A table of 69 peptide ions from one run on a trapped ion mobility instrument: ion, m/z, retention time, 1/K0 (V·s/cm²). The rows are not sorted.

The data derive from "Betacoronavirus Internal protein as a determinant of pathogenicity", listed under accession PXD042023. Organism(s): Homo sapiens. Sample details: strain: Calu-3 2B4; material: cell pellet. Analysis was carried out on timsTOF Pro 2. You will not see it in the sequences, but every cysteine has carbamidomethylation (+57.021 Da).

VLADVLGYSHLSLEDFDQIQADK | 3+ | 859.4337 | 49.6 min | 1.088
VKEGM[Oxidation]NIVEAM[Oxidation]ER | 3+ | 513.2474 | 14.8 min | 0.770
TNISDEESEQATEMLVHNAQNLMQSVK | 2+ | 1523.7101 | 50.4 min | 1.466
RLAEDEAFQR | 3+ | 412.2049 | 16.6 min | 0.733
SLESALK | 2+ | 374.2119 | 17.7 min | 0.735
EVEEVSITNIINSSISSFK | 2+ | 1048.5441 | 53.0 min | 1.231
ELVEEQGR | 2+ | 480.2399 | 17.1 min | 0.819
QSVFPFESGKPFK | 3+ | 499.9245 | 36.0 min | 0.842
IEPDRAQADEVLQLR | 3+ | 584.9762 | 32.9 min | 0.835
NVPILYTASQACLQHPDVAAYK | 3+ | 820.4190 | 39.6 min | 1.049
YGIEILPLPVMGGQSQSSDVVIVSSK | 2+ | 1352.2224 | 52.8 min | 1.401
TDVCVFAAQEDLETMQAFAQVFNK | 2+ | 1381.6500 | 56.2 min | 1.409
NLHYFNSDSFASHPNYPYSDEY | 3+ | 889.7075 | 38.8 min | 0.987
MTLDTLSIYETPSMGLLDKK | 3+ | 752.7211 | 46.8 min | 1.014
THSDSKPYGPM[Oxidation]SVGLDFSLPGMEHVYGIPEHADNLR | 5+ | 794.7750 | 43.1 min | 1.059
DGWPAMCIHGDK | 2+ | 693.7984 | 29.9 min | 0.987
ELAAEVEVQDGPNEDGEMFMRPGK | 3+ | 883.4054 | 38.7 min | 1.043
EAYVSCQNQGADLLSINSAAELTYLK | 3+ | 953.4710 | 49.0 min | 1.175
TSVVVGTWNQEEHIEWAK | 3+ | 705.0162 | 38.1 min | 0.955
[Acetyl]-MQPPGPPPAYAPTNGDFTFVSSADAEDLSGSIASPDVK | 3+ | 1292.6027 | 52.8 min | 1.369
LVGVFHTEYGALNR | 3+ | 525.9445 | 33.2 min | 0.802
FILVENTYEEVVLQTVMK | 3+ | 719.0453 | 54.1 min | 0.958
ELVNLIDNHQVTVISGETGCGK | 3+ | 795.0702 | 39.9 min | 1.066
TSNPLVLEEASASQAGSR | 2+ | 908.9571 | 32.8 min | 1.089
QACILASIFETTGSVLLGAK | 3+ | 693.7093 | 57.5 min | 0.943
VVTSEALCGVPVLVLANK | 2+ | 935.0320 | 47.2 min | 1.171
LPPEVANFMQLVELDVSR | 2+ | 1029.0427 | 56.5 min | 1.202
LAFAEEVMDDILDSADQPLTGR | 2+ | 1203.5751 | 57.0 min | 1.293
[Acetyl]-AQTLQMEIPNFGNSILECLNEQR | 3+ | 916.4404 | 57.1 min | 1.024
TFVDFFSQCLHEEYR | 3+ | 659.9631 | 46.4 min | 0.919
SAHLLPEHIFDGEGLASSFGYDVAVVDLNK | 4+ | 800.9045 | 50.5 min | 1.075
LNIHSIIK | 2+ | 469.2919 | 26.4 min | 0.829
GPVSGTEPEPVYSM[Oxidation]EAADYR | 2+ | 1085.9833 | 30.9 min | 1.181
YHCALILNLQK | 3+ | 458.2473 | 31.5 min | 0.744
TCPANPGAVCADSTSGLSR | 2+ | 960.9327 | 24.5 min | 1.132
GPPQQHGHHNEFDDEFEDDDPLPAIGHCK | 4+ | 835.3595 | 32.6 min | 1.012
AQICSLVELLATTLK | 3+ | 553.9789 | 56.1 min | 0.837
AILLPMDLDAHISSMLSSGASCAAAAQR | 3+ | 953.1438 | 51.3 min | 1.215
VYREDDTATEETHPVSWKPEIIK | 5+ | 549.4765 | 29.9 min | 0.893
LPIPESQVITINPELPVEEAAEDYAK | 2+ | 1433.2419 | 51.6 min | 1.409
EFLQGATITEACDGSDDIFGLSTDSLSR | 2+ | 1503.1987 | 50.7 min | 1.459
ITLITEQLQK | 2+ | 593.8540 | 35.3 min | 0.939
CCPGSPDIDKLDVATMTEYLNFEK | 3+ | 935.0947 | 49.0 min | 1.122
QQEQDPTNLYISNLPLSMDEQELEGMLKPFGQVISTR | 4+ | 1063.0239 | 56.9 min | 1.115
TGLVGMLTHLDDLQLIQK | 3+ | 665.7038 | 50.7 min | 0.934
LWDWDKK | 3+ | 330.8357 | 25.5 min | 0.677
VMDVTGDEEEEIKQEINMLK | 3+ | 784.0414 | 45.8 min | 1.053
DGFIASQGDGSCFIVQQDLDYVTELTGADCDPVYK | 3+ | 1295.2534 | 56.4 min | 1.200
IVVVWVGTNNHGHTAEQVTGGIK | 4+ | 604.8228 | 32.4 min | 0.908
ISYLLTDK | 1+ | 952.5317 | 40.5 min | 1.260
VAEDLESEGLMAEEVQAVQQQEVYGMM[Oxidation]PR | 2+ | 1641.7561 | 49.2 min | 1.494
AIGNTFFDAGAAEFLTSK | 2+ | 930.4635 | 48.9 min | 1.150
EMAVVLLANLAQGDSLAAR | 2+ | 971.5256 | 51.7 min | 1.279
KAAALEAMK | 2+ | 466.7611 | 10.2 min | 0.804
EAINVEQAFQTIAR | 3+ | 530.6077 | 44.8 min | 0.830
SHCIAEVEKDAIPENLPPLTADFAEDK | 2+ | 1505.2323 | 42.9 min | 1.477
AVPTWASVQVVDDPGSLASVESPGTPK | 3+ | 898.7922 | 46.5 min | 1.127
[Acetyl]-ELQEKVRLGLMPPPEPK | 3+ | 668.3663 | 50.9 min | 0.963
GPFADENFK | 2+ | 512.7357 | 25.2 min | 0.839
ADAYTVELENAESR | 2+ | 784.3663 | 30.9 min | 1.035
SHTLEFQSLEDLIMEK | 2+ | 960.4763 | 48.0 min | 1.172
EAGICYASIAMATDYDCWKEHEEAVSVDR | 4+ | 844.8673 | 43.7 min | 1.043
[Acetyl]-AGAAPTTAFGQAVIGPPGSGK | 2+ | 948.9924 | 43.8 min | 1.251
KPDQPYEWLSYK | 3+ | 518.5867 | 34.0 min | 0.779
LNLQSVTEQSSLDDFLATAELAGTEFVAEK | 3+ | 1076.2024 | 57.7 min | 1.246
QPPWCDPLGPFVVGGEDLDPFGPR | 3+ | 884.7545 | 55.4 min | 1.110
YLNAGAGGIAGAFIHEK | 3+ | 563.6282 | 37.0 min | 0.941
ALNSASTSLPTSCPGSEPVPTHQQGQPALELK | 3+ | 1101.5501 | 35.9 min | 1.148
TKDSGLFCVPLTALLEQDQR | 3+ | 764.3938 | 49.9 min | 0.941